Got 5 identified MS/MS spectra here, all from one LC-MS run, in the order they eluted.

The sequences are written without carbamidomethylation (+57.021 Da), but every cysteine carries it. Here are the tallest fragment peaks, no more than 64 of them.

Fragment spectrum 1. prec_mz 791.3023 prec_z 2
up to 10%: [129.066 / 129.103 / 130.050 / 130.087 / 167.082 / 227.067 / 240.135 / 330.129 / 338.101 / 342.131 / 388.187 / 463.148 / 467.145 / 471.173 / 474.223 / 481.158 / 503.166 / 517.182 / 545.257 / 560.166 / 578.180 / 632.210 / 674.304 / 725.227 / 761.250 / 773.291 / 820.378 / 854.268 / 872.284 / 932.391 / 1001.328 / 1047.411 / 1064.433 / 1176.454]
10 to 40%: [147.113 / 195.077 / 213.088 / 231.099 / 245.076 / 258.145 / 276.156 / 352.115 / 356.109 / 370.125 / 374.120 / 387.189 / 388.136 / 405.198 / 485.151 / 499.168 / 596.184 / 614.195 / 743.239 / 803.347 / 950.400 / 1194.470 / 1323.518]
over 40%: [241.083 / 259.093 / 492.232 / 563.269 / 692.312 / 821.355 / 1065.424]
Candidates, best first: {"EEEEDEQ(+0.98)EASEEK": 0.99}
Calculated mass: 1580.5850 Da; Taxon: Homo sapiens; Observed mass: 1580.590 Da
Fragment matches: y1 147.113 | y2 276.156 | y3 405.198 | y4 492.232 | y5 563.269 | y6 692.312 | y7 821.355 | y8 950.400 | y9 1065.424 | y10 1194.470 | y11 1323.518 | b2 259.093 | b3 388.136 | b4 517.182 | b5 632.210 | b6 761.250 | y1-H2O 129.103 | y1-NH3 130.087 | y2-H2O 258.145 | y3-H2O 387.189 | y4-H2O 474.223 | y5-H2O 545.257 | y6-H2O 674.304 | y7-H2O 803.347 | y8-H2O 932.391 | y9-H2O 1047.411 | y10-H2O 1176.454 | b2-H2O 241.083 | b3-H2O 370.125 | b4-H2O 499.168 | b5-H2O 614.195 | b6-H2O 743.239 | b7-H2O 872.284 | b8-H2O 1001.328 | a2 231.099 | int(ED-H2O) 227.067 | int(ED) 245.076 | int(Q(+0.98)EA) 330.129 | int(EED-H2O) 356.109 | int(EED) 374.120 | int(EEED) 503.166

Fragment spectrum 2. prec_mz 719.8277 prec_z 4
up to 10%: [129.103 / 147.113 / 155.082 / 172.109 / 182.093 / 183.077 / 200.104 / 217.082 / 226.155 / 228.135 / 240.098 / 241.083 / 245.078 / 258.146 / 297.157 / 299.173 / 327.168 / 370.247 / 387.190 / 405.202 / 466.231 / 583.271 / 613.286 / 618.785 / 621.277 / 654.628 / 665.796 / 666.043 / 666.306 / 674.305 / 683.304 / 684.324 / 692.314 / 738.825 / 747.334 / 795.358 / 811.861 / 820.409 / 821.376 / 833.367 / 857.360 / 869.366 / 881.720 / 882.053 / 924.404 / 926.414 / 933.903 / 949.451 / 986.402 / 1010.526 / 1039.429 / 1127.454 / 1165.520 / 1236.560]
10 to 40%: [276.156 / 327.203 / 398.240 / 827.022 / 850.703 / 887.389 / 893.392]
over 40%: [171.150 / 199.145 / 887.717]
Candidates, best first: {"VVQAPKEEEEDEQEASEEKASEEEK": 0.99}
Calculated mass: 2875.2731 Da; Taxon: Homo sapiens; Observed mass: 2875.282 Da
Fragment matches: y1 147.113 | y2 276.156 | y3 405.202 | y5 621.277 | y6 692.314 | y7 820.409 | y8 949.451 | y10 1165.520 | y10++ 583.271 | y11 1236.560 | y11++ 618.785 | y12++ 683.304 | y13++ 747.334 | y14++ 811.861 | y15++ 869.366 | y16++ 933.903 | y19++ 1127.454 | y21+++ 827.022 | y22+++ 850.703 | y23+++ 893.392 | y24+++ 926.414 | b2 199.145 | b3 327.203 | b4 398.240 | b9 1010.526 | y1-H2O 129.103 | y2-H2O 258.146 | y3-H2O 387.190 | y6-H2O 674.305 | y8-H2O++ 466.231 | y13-NH3++ 738.825 | a2 171.150 | a4 370.247 | int(QA-CO) 172.109 | int(QA) 200.104 | int(SE) 217.082 | int(PK) 226.155 | int(VQ) 228.135 | int(ED) 245.078 | int(QAP) 297.157 | int(VQA) 299.173 | int(PKEEE) 613.286

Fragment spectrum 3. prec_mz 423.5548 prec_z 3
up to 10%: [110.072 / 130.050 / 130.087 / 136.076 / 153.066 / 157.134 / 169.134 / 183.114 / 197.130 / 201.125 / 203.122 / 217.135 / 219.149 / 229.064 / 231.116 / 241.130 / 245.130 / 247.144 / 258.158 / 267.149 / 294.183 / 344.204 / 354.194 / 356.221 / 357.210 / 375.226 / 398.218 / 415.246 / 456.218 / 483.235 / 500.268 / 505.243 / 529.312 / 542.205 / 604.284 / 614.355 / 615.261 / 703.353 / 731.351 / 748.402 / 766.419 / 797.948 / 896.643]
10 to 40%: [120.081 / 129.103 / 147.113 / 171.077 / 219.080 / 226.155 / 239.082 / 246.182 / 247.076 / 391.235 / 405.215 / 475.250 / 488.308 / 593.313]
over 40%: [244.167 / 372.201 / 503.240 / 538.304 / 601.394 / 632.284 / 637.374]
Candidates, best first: {"TRNMEVFFPK": 0.99}
Calculated mass: 1267.6383 Da; Taxon: Homo sapiens; Observed mass: 1267.643 Da
Fragment matches: y1 147.113 | y2 244.167 | y3 391.235 | y4 538.304 | y5 637.374 | y6 766.419 | b2 258.158 | b3 372.201 | b4 503.240 | b5 632.284 | b6 731.351 | y1-H2O 129.103 | y1-NH3 130.087 | y2-H2O 226.155 | y6-H2O 748.402 | b2-NH3 241.130 | b5-NH3 615.261 | a3 344.204 | a4 475.250 | int(FP-CO) 217.135 | int(VF-CO) 219.149 | int(FP) 245.130 | int(VF) 247.144 | immonium F 120.081

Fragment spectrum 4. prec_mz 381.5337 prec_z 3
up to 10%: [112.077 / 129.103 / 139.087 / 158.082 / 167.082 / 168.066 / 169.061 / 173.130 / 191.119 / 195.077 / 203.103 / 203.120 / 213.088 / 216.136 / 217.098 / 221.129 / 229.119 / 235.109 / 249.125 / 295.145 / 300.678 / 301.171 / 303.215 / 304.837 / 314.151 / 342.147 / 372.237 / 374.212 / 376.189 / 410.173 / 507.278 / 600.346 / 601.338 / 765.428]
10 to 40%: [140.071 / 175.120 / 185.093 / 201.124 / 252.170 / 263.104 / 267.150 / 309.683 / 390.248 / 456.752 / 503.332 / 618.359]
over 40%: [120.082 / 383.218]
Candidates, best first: {"ETFFN(+0.98)LSKR": 0.99}
Calculated mass: 1141.5768 Da; Taxon: Homo sapiens; Observed mass: 1141.579 Da
Fragment matches: y1 175.120 | y2 303.215 | y3 390.248 | y4 503.332 | y4++ 252.170 | y5 618.359 | y5++ 309.683 | y6 765.428 | y6++ 383.218 | y7++ 456.752 | y7+++ 304.837 | y8++ 507.278 | y3-H2O 372.237 | y5-H2O 600.346 | y5-NH3 601.338 | y5-H2O++ 300.678 | y5-NH3++ 301.171 | y6-H2O++ 374.212 | b2-H2O 213.088 | a2 203.103 | int(LS-CO) 173.130 | int(LS) 201.124 | int(SK) 216.136 | int(TF-CO) 221.129 | int(N(+0.98)L) 229.119 | int(FN(+0.98)-CO) 235.109 | int(TF) 249.125 | int(FN(+0.98)) 263.104 | int(FF-CO) 267.150 | int(FF) 295.145 | int(FN(+0.98)L) 376.189 | int(FFN(+0.98)) 410.173 | immonium F 120.082

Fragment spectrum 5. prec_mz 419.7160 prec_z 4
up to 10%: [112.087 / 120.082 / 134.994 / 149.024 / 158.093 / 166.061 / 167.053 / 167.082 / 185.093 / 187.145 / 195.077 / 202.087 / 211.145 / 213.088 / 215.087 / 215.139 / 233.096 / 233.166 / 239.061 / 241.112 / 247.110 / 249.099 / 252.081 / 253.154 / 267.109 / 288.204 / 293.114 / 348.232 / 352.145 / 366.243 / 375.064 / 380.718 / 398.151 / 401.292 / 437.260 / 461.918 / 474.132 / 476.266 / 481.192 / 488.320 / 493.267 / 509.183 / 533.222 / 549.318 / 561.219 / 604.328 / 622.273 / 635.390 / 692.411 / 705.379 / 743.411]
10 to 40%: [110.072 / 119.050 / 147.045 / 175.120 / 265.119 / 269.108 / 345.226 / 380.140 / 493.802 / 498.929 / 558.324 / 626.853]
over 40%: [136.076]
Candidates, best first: {"YEMHELLRQMGIR": 0.99}
Calculated mass: 1674.8334 Da; Taxon: Homo sapiens; Observed mass: 1674.835 Da
Fragment matches: y1 175.120 | y2 288.204 | y3 345.226 | y4 476.266 | y5 604.328 | y6++ 380.718 | y7++ 437.260 | y8++ 493.802 | y9++ 558.324 | y10++ 626.853 | y11+++ 461.918 | b2 293.114 | b4 561.219 | y1-NH3 158.093 | y9-H2O++ 549.318 | a2 265.119 | a4 533.222 | int(MH-CO) 241.112 | int(HE-H2O) 249.099 | int(HE) 267.109 | int(MH) 269.108 | int(EMH-H2O) 380.140 | int(EMH) 398.151 | immonium H 110.072 | immonium R-NH3 112.087 | immonium Y 136.076

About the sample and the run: Sample: Homo sapiens. The proteins underwent trypsin digestion. Fragment ions were generated by HCD.